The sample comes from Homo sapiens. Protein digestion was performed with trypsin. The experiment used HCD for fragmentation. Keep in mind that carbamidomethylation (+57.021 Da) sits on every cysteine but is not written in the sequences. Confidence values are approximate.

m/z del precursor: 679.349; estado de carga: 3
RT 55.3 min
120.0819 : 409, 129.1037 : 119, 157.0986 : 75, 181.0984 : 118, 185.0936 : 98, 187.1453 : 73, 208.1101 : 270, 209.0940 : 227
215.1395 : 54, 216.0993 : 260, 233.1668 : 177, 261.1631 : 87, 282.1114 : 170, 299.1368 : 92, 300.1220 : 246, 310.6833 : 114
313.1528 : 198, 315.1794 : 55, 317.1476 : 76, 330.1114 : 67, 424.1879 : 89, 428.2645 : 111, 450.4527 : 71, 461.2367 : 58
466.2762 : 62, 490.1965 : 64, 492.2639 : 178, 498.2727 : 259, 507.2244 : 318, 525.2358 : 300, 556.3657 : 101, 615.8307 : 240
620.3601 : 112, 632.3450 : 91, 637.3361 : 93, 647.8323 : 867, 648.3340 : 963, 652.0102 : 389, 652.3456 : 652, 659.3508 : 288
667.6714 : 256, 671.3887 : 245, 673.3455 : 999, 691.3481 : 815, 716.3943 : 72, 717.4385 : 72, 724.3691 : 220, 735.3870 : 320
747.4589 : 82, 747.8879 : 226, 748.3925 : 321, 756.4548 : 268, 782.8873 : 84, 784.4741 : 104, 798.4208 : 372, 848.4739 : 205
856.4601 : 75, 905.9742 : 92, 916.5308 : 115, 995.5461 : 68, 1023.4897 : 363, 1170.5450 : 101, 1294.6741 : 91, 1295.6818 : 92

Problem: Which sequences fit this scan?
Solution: QPSQTLSPSDFLDKLM[Oxidation]GR, 99%

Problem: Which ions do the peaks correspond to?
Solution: 120.0819: immonium F, 157.0986: int PS-CO, 185.0936: int PS, 187.1453: int TL-CO, 208.1101: b2-H2O, 209.0940: b2-NH3, 215.1395: int TL, 216.0993: int SQ, 233.1668: int FL-CO, 261.1631: int FL, 282.1114: int PSD-H2O, 299.1368: int SQT-H2O, 300.1220: int PSD, 310.6833: y5²⁺, 313.1528: b3, 315.1794: y3-CH4SO, 317.1476: int SQT, 424.1879: b4-NH3, 428.2645: y4-CH4SO, 466.2762: y8-CH4SO²⁺, 492.2639: y4, 498.2727: y8²⁺, 525.2358: b5-NH3, 615.8307: y11-CH4SO²⁺, 620.3601: y5, 637.3361: b6-H2O, 647.8323: y11²⁺, 648.3340: y11²⁺ iso1, 659.3508: y12-CH4SO²⁺, 671.3887: y6-CH4SO, 673.3455: prec-H2O³⁺, 691.3481: y12²⁺, 724.3691: b7-H2O, 735.3870: y6, 747.8879: y13²⁺, 748.3925: y13²⁺ iso1, 784.4741: y7-CH4SO, 798.4208: y14²⁺, 848.4739: y7, 995.5461: y8, 1023.4897: b10-H2O, 1170.5450: b11-H2O